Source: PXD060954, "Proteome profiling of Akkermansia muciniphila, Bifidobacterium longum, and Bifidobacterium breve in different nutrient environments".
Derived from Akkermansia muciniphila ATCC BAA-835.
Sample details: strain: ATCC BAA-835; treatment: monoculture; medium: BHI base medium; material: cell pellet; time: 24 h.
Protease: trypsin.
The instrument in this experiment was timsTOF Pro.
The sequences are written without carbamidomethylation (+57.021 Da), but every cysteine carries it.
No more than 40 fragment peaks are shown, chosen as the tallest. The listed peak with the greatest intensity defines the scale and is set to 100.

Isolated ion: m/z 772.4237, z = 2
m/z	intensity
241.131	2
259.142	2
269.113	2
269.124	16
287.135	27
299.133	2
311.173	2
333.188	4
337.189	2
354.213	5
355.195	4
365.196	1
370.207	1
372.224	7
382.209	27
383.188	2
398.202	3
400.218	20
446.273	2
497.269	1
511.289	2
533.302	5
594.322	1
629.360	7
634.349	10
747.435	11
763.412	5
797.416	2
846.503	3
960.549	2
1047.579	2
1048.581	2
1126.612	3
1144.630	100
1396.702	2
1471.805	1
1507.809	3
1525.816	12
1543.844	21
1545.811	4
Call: ANTIPSNVLTSISAR [99%]
Modifications: none | Molecular formula: C65H114N20O23 | Intensity explained: 87% | Bonds covered: 10 of 14 | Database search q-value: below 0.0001 | Source protein: Alanine racemase (Amuc_1850, B2UN53) | Stretches of unproven order: A1-T3, S13-R15
Peak annotations: {"259.142": "a3", "269.124": "b3-H2O", "287.135": "b3", "299.133": "internal PSN", "333.188": "y3", "372.224": "a4", "382.209": "b4-H2O", "383.188": "b4-NH3", "398.202": "internal PSNV", "400.218": "b4", "446.273": "y4", "497.269": "b5", "511.289": "internal PSNVL", "533.302": "y5", "629.360": "y12²⁺", "634.349": "y6", "747.435": "y7", "763.412": "p-H2O²⁺", "797.416": "b8", "846.503": "y8", "960.549": "y9", "1047.579": "y10", "1048.581": "y10 13C", "1126.612": "y11-H2O", "1144.630": "y11", "1543.844": "p"}